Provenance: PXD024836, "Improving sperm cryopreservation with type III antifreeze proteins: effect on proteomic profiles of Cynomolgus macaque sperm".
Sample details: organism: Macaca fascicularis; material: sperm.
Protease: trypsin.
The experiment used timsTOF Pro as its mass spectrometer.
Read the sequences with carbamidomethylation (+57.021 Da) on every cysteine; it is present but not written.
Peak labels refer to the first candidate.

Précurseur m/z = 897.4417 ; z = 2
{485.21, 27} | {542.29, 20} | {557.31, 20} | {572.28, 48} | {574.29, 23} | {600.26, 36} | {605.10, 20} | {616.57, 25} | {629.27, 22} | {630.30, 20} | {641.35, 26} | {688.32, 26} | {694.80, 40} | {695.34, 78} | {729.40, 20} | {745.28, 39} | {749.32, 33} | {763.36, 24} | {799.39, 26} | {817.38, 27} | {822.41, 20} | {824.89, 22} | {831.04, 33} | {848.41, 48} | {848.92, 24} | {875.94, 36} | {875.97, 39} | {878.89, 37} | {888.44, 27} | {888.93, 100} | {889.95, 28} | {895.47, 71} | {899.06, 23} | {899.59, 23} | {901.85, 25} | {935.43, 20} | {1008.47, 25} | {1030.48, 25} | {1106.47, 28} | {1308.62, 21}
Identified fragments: 888.44: precursor-H2O^2, 888.93: precursor-NH3^2, 895.47: y8, 1308.62: b12
Top candidate: TPCQLLADHANSPNKK
Conf.: possible